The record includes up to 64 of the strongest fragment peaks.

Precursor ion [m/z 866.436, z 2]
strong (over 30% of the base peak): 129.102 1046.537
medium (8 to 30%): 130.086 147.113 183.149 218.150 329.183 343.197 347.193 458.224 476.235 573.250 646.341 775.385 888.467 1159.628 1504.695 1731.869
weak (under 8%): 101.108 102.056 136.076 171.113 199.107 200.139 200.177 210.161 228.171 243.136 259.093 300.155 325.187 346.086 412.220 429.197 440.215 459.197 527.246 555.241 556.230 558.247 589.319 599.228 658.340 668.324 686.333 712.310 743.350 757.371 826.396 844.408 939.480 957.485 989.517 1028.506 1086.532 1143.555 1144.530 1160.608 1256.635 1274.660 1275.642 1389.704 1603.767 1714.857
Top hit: KVDDDLGTIEGLEEAK (confidence 0.99)
Mods: none | Formula: C73H122N18O30 | Calculated mass: 1730.8574 Da | Explained intensity: 89% | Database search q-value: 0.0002 | Protein: Myosin-10 (Myh10, Q9JLT0) | Protein positions: 1379-1394 | Observed mass: 1730.857 Da | Stretches of unproven order: none
Ion assignments:
129.10 → y1-H2O
1046.54 → y10
1731.87 → prec
218.15 → y2
646.34 → y6
147.11 → y1
775.39 → y7
1504.70 → y14
476.24 → y4
458.22 → b4
329.18 → y3-H2O
343.20 → b3
573.25 → b5
347.19 → y3
130.09 → y1-NH3
888.47 → y8
1159.63 → y11
686.33 → b6
957.49 → b9
658.34 → a6
989.52 → y9
1143.56 → b11
101.11 → a1
346.09 → int(DDD)
228.17 → b2
102.06 → immonium E
1603.77 → y15
1256.64 → b12
1086.53 → b10
826.40 → b8-H2O
259.09 → int(EE)
555.24 → b5-H2O
1274.66 → y12
589.32 → y5
200.18 → a2
844.41 → b8
300.16 → int(IEG)
757.37 → y7-H2O
200.14 → y2-H2O
668.32 → b6-H2O
210.16 → b2-H2O
556.23 → b5-NH3
939.48 → b9-H2O
429.20 → int(EGLE)
440.22 → b4-H2O
243.14 → int(IE)
171.11 → int(LG)
325.19 → b3-H2O
743.35 → b7

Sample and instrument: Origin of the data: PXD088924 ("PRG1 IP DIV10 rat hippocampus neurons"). Taxonomy: Rattus norvegicus. Sample conditions: material: primary hippocampal neurons, immunoprecipitate; time: 10 days in vitro. Digest: trypsin. Acquired on Q Exactive HF-X. These are deconvoluted peaks, so an ion of higher charge, the precursor included, can appear at its 1+ m/z.